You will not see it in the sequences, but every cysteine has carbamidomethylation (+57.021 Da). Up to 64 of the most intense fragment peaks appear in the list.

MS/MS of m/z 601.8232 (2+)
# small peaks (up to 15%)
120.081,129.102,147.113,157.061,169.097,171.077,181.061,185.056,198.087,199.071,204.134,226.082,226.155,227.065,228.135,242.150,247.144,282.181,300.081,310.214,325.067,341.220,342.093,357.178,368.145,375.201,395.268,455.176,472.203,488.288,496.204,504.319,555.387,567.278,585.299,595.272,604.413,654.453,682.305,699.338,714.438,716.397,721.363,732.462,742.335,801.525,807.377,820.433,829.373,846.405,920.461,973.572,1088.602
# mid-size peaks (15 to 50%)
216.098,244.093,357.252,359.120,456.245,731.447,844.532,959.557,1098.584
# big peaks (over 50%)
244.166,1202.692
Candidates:
1) NEDLQVFIPK (0.99)
Modified residues: none | Calculated monoisotopic mass: 1201.6343 Da | Error: -2.0 ppm | Intensity explained: 60% | Backbone bonds with an ion: 8 of 9 | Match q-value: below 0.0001 | Protein: Juvenile hormone esterase-like isoform X1 (LOC113498447, A0A7E5W0T6) | Position in protein: 343-352 | Measured neutral mass: 1201.632 Da | Order taken from the database: Q5-V6
Identified fragments:
ion	m/z
immonium F	120.081
y1-18	129.102
y1	147.113
a2	216.098
b2-18	226.082
y2-18	226.155
b2-17	227.065
internal QV	228.135
internal LQ	242.150
b2	244.093
y2	244.166
internal VF	247.144
internal LQV	341.220
b3-17	342.093
internal DLQ	357.178
y3	357.252
b3	359.120
internal QVF	375.201
b4-17	455.176
internal DLQV	456.245
b4	472.203
internal LQVF	488.288
y4	504.319
b6-17	682.305
b6	699.338
y6	731.447
b7-17	829.373
y7	844.532
b7	846.405
y8	959.557
y9	1088.602

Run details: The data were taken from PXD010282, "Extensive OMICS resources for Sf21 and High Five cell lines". Organisms in this study: Spodoptera frugiperda and Trichoplusia ni. The digestion used trypsin. The software merged each recognised isotope cluster into one peak at charge 1.